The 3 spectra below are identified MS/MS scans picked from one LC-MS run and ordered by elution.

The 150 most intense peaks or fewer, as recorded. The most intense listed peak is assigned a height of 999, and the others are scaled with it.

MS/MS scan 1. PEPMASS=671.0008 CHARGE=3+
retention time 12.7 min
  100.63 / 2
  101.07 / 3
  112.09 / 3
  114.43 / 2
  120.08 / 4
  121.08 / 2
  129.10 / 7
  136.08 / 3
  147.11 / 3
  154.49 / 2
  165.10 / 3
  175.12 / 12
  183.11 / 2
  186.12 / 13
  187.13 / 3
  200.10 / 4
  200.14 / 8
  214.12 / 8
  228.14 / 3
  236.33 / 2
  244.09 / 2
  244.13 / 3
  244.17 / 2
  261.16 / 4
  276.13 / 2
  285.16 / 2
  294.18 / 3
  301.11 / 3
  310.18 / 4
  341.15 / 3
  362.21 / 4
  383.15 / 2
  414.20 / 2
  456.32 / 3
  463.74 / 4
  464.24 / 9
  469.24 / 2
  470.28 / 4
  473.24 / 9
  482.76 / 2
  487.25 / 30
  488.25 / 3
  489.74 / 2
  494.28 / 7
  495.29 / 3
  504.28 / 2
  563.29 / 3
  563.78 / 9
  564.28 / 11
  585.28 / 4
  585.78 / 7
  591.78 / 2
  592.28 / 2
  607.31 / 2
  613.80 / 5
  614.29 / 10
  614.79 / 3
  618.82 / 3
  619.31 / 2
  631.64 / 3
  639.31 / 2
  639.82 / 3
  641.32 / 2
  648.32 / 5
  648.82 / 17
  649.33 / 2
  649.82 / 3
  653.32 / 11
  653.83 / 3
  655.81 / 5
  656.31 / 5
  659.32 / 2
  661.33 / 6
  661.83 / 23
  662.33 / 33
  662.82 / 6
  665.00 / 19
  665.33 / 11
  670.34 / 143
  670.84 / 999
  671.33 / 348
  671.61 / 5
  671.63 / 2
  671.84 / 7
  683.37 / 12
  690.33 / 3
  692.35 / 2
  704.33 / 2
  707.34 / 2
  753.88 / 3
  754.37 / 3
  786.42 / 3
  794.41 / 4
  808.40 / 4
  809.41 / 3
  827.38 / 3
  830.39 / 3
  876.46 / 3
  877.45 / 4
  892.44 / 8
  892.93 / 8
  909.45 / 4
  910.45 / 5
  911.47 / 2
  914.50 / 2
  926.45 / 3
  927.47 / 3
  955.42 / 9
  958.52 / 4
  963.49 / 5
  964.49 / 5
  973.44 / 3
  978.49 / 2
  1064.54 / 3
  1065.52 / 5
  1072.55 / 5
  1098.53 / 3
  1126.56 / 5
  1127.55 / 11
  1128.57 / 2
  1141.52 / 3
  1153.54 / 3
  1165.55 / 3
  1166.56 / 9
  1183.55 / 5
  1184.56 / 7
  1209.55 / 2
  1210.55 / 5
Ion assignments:
101.07,a(1)
112.09,immonium R-NH3
129.10,y(1)-H2O
147.11,y(1)
200.14,a(2)
228.14,b(2)
244.09,DAG internal
244.13,y(4)++
261.16,y(2)
285.16,b(3)
294.18,PVP internal
341.15,DQP internal
414.20,GIDQ internal
463.74,y(8)++
469.24,y(4)-H2O
487.25,y(4)
488.25,y(4) M+1
591.78,b(12)-H2O++
592.28,b(12)-NH3++
655.81,b(13)-H2O++
656.31,b(13)-H2O++ M+1
665.00,prec-H2O+++
665.33,prec-H2O+++ M+1
683.37,y(6)
704.33,b(14)-H2O++
753.88,b(15)-H2O++
754.37,b(15)-NH3++
794.41,y(7)-NH3
827.38,b(8)-NH3
892.44,y(17)++
892.93,y(17)++ M+1
909.45,y(8)-NH3
926.45,y(8)
955.42,b(10)-NH3
1183.55,b(12)-NH3
1184.56,b(12)-NH3 M+1
What it could be: {"QVGSSNRDAGIDQPVPENK": "highly likely, 90%"}
Modifications: none
Taxon: Cellulophaga lytica

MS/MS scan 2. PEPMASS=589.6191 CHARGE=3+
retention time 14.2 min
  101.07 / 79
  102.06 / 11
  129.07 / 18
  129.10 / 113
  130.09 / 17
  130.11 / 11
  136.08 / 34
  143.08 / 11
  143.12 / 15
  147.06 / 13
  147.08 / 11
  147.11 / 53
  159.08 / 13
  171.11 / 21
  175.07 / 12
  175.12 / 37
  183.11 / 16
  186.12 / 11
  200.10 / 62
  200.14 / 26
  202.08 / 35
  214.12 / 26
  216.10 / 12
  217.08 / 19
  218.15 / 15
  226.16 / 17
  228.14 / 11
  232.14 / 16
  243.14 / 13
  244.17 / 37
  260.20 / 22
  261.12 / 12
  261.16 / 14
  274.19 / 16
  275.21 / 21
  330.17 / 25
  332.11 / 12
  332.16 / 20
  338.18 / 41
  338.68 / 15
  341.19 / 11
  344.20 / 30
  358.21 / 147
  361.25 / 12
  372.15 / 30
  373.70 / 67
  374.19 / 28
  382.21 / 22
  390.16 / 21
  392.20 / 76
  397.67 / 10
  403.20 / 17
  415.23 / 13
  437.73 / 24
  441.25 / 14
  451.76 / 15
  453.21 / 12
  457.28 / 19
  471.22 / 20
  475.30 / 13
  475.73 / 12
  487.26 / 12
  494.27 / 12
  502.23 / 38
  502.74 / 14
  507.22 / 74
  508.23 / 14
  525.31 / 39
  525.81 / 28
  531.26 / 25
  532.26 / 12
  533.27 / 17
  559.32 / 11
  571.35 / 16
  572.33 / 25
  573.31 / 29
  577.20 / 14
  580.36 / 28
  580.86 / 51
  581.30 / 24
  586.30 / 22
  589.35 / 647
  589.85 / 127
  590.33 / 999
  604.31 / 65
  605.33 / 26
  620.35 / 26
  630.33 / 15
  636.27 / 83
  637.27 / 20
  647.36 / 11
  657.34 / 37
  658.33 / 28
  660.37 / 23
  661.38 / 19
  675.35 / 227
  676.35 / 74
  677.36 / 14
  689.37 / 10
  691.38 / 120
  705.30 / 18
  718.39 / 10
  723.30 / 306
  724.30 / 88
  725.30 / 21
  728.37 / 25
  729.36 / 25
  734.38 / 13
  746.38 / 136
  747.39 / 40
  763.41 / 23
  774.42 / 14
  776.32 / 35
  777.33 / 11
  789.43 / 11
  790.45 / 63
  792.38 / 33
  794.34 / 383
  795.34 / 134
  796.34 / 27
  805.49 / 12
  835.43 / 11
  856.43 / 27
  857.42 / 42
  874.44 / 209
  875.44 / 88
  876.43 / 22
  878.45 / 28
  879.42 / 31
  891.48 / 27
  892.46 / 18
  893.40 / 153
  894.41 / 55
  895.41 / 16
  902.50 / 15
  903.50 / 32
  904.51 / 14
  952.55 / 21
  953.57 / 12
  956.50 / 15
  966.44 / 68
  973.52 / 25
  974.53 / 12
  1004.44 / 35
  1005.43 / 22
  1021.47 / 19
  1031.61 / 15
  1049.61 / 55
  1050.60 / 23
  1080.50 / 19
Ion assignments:
101.07,immonium Q
102.06,immonium E
129.10,y(1)-H2O
130.09,y(1)-NH3
130.11,y(1)-H2O M+1
136.08,immonium Y
143.08,AA internal
143.12,VA-CO internal
147.11,y(1)
159.08,AS internal
171.11,VA internal
200.10,AQ internal
200.14,y(2)-H2O
216.10,NT internal
217.08,SE internal
218.15,y(2)
228.14,QV internal
243.14,b(2)
261.12,PY internal
332.11,SED internal
332.16,PYA internal
338.18,b(6)++
338.68,b(6)++ M+1
373.70,b(7)++
374.19,b(7)++ M+1
392.20,y(3)
397.67,y(7)++
437.73,b(8)++
441.25,b(4)
487.26,b(9)++
502.23,y(9)-H2O++
502.74,y(9)-H2O++ M+1
507.22,y(4)
508.23,y(4) M+1
531.26,PYAAQ internal
532.26,PYAAQ internal M+1
586.30,b(5)-H2O
604.31,b(5)
630.33,PYAAQV internal
636.27,y(5)
637.27,y(5) M+1
657.34,b(6)-H2O
675.35,b(6)
676.35,b(6) M+1
677.36,b(6) M+2
718.39,a(7)
723.30,y(6)
724.30,y(6) M+1
725.30,y(6) M+2
728.37,b(7)-H2O
729.36,b(7)-NH3
746.38,b(7)
747.39,b(7) M+1
794.34,y(7)
795.34,y(7) M+1
796.34,y(7) M+2
856.43,b(8)-H2O
857.42,b(8)-NH3
874.44,b(8)
875.44,b(8) M+1
893.40,y(8)
894.41,y(8) M+1
895.41,y(8) M+2
973.52,b(9)
1004.44,y(9)-NH3
1005.43,y(9)-NH3 M+1
1021.47,y(9)
What it could be: {"KNTPYAAQVASEDC[+71.0371]AK": "highly likely, 90%"}
Taxon: Cellulophaga lytica
Likely also present: SSNTVAYVPNK, 2+, precursor 590.31. Ions: b(2) 175.07, y(3) 358.21, b(4) 390.16, y(4) 457.28, y(5) 620.35, y(6) 691.38, y(7) 790.45

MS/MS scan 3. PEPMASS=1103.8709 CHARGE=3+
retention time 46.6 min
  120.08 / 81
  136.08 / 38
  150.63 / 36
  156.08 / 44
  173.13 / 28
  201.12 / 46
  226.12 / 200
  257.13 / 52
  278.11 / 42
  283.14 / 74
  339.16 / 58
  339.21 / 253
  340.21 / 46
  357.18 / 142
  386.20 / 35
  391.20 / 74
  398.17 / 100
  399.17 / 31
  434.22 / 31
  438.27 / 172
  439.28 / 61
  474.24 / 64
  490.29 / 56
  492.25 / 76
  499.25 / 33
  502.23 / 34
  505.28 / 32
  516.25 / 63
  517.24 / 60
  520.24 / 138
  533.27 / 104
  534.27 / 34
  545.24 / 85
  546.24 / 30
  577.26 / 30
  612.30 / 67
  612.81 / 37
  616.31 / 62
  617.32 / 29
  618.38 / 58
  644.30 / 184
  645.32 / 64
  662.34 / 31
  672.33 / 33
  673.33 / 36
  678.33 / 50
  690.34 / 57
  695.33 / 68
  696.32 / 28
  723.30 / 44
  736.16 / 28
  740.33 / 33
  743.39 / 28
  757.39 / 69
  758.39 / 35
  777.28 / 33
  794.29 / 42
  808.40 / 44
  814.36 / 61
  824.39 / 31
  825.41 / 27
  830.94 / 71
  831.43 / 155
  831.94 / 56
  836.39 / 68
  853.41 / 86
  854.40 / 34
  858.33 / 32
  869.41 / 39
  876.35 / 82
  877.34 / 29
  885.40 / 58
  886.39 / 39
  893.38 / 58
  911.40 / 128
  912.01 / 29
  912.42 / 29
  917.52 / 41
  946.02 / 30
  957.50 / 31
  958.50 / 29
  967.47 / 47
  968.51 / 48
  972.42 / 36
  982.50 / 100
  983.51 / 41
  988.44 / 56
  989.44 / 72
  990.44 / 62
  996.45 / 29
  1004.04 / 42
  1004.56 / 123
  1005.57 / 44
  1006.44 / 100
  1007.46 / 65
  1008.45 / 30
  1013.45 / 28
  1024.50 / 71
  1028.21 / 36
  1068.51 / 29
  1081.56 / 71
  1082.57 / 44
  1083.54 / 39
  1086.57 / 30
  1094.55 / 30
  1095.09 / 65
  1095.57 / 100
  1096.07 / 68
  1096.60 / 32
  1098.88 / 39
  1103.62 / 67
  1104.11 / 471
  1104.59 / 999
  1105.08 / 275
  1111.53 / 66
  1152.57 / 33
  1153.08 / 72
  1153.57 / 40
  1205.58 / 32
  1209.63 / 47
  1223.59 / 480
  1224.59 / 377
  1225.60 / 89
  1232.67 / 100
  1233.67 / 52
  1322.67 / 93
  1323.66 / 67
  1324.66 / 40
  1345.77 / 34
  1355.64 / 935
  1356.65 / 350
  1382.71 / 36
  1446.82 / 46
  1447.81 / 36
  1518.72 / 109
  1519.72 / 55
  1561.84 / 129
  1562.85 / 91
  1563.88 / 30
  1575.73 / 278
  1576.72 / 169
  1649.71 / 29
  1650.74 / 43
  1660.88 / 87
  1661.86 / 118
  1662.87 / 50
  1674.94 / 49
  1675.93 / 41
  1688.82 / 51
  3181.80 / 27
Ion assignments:
120.08,immonium F
136.08,immonium Y
156.08,y(1)
257.13,y(2)
499.25,y(4)
612.30,y(11)++
777.28,b(7)-NH3
794.29,b(7)
814.36,y(7)
830.94,y(15)++
876.35,b(8)-NH3
885.40,y(8)
893.38,b(8)
988.44,b(9)-H2O
989.44,b(9)-NH3
1006.44,b(9)
1013.45,y(9)
1152.57,y(21)++
1153.08,y(21)++ M+1
1205.58,y(11)-H2O
1223.59,y(11)
1224.59,y(11) M+1
1225.60,y(11) M+2
1322.67,y(12)
1660.88,y(15)
What it could be: {"TNENGDYVLPGQDFVPQIVPLQAGEEELTH": "highly likely, 90%"}
Modifications: none
Taxon: Cellulophaga lytica
Likely also present: EINYLGYPFSISENFQMR, 2+, precursor 1104.54. Ions: b(3) 357.18, y(3) 434.22, b(4) 520.24, y(5) 695.33, b(7) 853.41, y(9) 1111.53, y(11) 1355.64, y(13) 1575.73, y(14) 1688.82

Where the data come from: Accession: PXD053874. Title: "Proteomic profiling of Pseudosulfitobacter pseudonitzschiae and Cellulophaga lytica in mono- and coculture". The study's record names Cellulophaga lytica and Pseudosulfitobacter pseudonitzschiae. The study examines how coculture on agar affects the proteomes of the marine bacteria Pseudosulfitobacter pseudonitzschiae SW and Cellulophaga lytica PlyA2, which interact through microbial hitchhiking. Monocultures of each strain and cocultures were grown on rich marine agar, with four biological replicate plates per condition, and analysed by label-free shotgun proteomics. Sample details: material: cells from agar colonies; medium: RMAR agar (1.2% agar). Protein digestion was performed with trypsin. Measured on Orbitrap Exploris 480 (HCD).